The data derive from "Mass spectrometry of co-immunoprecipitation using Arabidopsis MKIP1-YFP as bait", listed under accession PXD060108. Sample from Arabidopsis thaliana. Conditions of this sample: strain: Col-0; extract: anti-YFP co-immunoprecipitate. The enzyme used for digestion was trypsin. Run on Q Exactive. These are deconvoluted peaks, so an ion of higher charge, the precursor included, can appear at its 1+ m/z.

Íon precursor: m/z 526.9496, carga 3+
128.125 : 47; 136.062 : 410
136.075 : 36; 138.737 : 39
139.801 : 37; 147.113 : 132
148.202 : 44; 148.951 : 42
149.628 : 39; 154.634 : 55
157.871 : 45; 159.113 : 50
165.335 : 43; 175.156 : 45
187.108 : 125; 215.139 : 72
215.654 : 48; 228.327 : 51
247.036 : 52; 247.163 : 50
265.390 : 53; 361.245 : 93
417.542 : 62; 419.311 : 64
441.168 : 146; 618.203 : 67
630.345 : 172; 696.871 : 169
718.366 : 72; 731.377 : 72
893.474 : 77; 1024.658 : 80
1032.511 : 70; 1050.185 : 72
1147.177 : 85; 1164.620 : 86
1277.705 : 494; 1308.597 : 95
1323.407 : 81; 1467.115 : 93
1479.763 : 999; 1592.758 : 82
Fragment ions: 147.11 -> y1 +K, 361.25 -> y3 +TL, 893.47 -> y8, 1164.62 -> y11 +ATV, 1277.71 -> y12 +I, 696.87 -> y13++ +D, 1479.76 -> y14 +S, 187.11 -> b2 +VS, 630.35 -> y12-H2O++, 731.38 -> y14-H2O++, 159.11 -> a2, 215.14 -> internal-TL
Ranked matches:
1. VSDIATVLQPGDTLK with a sodium ion in place of a proton (+21.982 Da) (unlocalised) [probable]
Precursor neutral mass: 1577.827 Da